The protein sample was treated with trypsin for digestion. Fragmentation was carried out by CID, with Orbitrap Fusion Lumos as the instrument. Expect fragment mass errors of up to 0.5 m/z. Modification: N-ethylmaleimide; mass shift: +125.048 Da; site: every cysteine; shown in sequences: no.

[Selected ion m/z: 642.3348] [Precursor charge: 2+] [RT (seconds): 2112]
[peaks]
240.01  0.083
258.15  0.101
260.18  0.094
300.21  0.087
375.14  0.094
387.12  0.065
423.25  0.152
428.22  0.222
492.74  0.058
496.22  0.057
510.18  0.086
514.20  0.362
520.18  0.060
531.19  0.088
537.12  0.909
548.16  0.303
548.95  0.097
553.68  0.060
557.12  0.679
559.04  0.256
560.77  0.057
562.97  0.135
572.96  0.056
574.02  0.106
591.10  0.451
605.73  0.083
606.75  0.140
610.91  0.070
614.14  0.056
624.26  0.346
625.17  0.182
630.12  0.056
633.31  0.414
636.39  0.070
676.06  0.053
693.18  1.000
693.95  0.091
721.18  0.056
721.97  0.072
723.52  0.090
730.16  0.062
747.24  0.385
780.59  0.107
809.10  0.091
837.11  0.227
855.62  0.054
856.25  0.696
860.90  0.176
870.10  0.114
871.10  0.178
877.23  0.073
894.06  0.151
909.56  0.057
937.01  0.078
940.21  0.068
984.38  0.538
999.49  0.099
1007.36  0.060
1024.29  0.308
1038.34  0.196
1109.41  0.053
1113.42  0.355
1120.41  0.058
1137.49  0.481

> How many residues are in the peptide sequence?
It contains 11 residues.

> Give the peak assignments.
260.18 -> y2; 300.21 -> b3; 423.25 -> y3; 428.22 -> b4; 492.74 -> y8++; 520.18 -> y4-NH3; 537.12 -> y4; 557.12 -> y9++; 574.02 -> b5-NH3; 591.10 -> b5; 606.75 -> y10++; 630.12 -> b6-H2O; 633.31 -> prec-H2O++; 636.39 -> y5; 693.18 -> y6; 730.16 -> b7-NH3; 747.24 -> b7; 856.25 -> y7; 984.38 -> y8; 1007.36 -> b9-NH3; 1024.29 -> b9; 1109.41 -> a10; 1113.42 -> y9; 1120.41 -> b10-NH3; 1137.49 -> b10

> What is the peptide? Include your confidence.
{"AVEQYGVNYIK": "99%"}

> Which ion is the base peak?
m/z 693.18 is assigned as y6, that is, the last 6 residues (GVNYIK), charge 1+.

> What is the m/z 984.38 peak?
The ion y8 gives the peak at m/z 984.38; it corresponds to the last 8 residues (QYGVNYIK), charge 1+.

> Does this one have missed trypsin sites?
None present.

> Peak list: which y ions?
y2, y3, y4, y5, y6, y7, y8, y9 and y10.